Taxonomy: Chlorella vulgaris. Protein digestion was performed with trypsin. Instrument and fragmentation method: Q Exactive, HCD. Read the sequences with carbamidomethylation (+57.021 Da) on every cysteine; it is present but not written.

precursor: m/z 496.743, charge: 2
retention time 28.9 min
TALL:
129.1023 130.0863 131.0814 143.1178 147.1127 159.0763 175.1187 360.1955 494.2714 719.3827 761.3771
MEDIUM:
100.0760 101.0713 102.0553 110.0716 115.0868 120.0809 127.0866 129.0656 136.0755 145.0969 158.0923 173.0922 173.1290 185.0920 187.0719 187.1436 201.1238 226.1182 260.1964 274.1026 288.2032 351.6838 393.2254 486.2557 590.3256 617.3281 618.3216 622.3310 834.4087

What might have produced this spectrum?
SADPQTFAR
Reliability: 0.99

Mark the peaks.
y1 175.1187 | y3 393.2254 | y4 494.2714 | y5 622.3310 | y6 719.3827 | y6 2+ 360.1955 | y7 834.4087 | b2 159.0763 | b3 274.1026 | y1-NH3 158.0923 | y6-NH3 2+ 351.6838 | a2 131.0814 | internal-AD 187.0719 | internal-PQ 226.1182 | imm. Q 101.0713 | imm. F 120.0809

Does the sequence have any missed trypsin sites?
Zero missed sites.

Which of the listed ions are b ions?
b2 and b3.